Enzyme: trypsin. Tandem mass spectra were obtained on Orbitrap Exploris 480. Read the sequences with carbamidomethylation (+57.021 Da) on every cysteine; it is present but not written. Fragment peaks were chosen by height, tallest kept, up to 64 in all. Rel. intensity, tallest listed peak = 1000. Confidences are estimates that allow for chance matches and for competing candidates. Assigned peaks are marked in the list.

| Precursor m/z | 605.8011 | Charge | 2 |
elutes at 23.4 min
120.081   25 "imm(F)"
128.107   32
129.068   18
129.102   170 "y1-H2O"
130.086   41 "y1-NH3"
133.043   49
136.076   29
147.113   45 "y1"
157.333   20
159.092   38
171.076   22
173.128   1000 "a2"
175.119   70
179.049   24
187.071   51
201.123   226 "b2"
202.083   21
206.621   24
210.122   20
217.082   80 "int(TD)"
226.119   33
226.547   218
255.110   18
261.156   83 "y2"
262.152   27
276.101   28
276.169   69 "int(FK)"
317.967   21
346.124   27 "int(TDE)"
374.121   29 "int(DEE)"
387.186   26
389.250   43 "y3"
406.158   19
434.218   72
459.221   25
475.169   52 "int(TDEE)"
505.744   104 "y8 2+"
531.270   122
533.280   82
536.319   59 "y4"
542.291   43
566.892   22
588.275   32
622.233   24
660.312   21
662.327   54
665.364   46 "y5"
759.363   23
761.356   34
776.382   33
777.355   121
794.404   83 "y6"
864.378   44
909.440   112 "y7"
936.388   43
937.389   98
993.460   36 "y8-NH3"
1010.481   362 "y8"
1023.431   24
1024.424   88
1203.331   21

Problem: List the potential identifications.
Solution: {"SITDEEFKNK": 0.99}

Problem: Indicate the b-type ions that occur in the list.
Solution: b2.

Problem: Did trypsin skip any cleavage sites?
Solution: 1 missed: after K8.